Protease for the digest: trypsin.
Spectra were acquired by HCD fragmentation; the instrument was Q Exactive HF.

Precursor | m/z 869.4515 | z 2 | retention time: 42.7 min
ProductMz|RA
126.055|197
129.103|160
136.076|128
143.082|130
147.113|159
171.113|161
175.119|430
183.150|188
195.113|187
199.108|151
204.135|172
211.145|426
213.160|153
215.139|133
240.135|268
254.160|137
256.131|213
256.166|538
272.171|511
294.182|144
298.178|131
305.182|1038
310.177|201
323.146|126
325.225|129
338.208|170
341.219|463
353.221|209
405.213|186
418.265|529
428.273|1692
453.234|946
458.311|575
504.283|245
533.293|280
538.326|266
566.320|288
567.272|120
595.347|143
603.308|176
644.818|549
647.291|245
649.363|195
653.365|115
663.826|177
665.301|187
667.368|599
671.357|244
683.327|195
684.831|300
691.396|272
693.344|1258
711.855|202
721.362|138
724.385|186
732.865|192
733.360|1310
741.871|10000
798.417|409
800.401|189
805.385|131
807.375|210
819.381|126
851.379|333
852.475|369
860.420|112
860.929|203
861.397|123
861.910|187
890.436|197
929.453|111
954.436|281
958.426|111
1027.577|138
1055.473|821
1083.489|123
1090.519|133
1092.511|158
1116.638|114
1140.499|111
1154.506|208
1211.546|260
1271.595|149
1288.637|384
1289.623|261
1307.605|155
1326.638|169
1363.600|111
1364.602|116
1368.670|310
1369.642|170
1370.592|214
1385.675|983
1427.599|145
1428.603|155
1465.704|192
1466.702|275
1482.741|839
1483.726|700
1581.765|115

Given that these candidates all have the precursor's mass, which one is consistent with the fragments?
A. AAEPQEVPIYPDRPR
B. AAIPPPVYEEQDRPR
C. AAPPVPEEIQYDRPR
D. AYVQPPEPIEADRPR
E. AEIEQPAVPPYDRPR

Pick B, AAIPPPVYEEQDRPR.

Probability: 99%
Fragment assignments: 136.076 [immonium Y]; 143.082 [b2]; 175.119 [y1]; 183.150 [int. IP-CO]; 195.113 [int. PP]; 211.145 [int. IP]; 254.160 [y2-H2O]; 256.166 [b3]; 272.171 [y2]; 294.182 [int. PPV]; 325.225 [a4]; 353.221 [b4]; 428.273 [y3]; 644.818 [y10++]; 671.357 [y5]; 684.831 [y11-NH3++]; 693.344 [y11++]; 732.865 [y12-H2O++]; 733.360 [y12-NH3++]; 741.871 [y12++]; 798.417 [y13++]; 800.401 [y6]; 860.929 [parent-NH3++]; 929.453 [y7]; 1092.511 [y8]; 1271.595 [y10-NH3]; 1288.637 [y10]; 1368.670 [y11-NH3]; 1385.675 [y11]; 1465.704 [y12-NH3]; 1466.702 [y12-NH3 13C]; 1482.741 [y12]